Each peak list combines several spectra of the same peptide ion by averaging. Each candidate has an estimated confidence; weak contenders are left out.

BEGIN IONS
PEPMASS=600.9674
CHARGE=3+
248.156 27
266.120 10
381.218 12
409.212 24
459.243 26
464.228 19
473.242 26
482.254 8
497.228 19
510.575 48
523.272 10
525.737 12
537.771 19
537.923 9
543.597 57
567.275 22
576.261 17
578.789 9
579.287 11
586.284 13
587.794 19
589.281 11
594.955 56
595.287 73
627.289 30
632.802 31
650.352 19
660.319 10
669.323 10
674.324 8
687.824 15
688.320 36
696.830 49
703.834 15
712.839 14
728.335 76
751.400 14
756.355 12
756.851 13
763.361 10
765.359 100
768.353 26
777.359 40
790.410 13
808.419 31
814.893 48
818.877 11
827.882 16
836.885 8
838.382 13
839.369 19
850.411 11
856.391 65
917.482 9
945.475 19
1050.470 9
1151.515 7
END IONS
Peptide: TAVHQLTGHQTYSETK, near certain
Formula: C77H121N23O27; Monoisotopic mass: 1799.8802 Da; Intensity explained: 91%; Cleavages seen: 15 of 15; Order not fixed by the main ion series: none
Peak identities: y13^2+ = 765.359, y6 = 728.335, parent-17^3+ = 595.287, y7 = 856.391, y14^3+ = 543.597, parent-18^3+ = 594.955, y12^2+ = 696.830, y13^3+ = 510.575, y14^2+ = 814.893, b14^2+ = 777.359, y12-17^2+ = 688.320, b8 = 808.419, y11^2+ = 632.802, y5 = 627.289, y2 = 248.156, b14-18^2+ = 768.353, b9^2+ = 473.242, b4 = 409.212, y15^3+ = 567.275, y4 = 464.228, y8^2+ = 497.228, b6 = 650.352, b11^2+ = 587.794, b9 = 945.475, y7-17 = 839.369, y10^2+ = 576.261, b15^2+ = 827.882, b13-18^2+ = 703.834, y12-18^2+ = 687.824, b13^2+ = 712.839, b7 = 751.400, y13-17^2+ = 756.851, b8-18 = 790.410, y7-18 = 838.382, a4 = 381.218, y9^2+ = 525.737, y13-18^2+ = 756.355, y15^2+ = 850.411, b15-18^2+ = 818.877, b11-18^2+ iso1 = 579.287, b12^2+ = 669.323, b12-18^2+ = 660.319, internal HQ = 266.120, y9 = 1050.470, a9 = 917.482, b11-18^2+ = 578.789, y10 = 1151.515

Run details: The sample analysed here came from Zea mays. Method used for fragmentation: CID.